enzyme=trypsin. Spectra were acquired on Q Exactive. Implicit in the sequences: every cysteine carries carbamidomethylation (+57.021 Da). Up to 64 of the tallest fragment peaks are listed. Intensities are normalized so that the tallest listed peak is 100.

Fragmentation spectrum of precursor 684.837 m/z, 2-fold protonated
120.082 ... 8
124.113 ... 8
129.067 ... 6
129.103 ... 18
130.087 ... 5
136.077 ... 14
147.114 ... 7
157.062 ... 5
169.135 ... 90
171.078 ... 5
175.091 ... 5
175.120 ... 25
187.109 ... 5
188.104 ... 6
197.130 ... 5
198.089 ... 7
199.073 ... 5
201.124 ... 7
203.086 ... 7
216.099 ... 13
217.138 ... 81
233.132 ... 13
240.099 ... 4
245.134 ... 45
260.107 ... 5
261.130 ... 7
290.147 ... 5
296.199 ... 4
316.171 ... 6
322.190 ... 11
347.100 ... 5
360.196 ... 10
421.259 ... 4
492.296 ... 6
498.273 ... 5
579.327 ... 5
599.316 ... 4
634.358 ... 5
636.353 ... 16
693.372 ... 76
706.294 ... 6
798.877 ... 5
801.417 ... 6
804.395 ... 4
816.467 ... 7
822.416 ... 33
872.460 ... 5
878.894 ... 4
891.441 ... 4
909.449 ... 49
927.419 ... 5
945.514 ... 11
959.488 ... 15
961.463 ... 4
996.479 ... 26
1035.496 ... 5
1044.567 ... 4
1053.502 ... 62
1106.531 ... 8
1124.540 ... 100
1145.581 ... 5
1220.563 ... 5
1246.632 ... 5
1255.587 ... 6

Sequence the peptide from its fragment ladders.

Precursor: m/z 684.837; charge: 2+; neutral mass: 1367.659 Da.

The y-ion series, read from the C-terminus, with a start of 19.018 (water plus a proton):
y1 175.120: +156.102 = R
y2 322.190: +147.070 = F
y3 421.259: +99.069 = V
y4 492.296: +71.037 = A
y5 579.327: +87.031 = S
y6 636.353: +57.026 = G
y7 693.372: +57.019 = G
y8 822.416: +129.044 = E
y9 909.449: +87.033 = S
y10 996.479: +87.030 = S
y11 1053.502: +57.023 = G
y12 1124.540: +71.038 = A
y13 1255.587: +131.047 = M
From the end of the y ladder to the whole peptide (MH+): 113.08 = L/I

b ladder from the N-terminus, baseline proton = 1.007:
b2 245.134: +244.127 = a gap consistent with F + P, or L/I + M
b3 316.171: +71.037 = A

The peptide comes out as LMAGSSEGGSAVFR, calculated mass 1367.650 Da. The steps do not tell L from I, so the letters chosen there are not shown by the ladders.

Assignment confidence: 0.99
Labelled peaks:
  175.12 y1
  322.19 y2
  421.26 y3
  492.30 y4
  579.33 y5
  636.35 y6
  693.37 y7
  822.42 y8
  909.45 y9
  996.48 y10
  1053.50 y11
  1124.54 y12
  1255.59 y13
  245.13 b2
  316.17 b3
  891.44 y9-H2O
  1035.50 y11-H2O
  1106.53 y12-H2O
  217.14 a2
  129.07 int(AG)
  175.09 int(MA-CO)
  198.09 int(AGS-H2O)
  203.09 int(MA)
  216.10 int(AGS)
  260.11 int(MAG)
  120.08 F immonium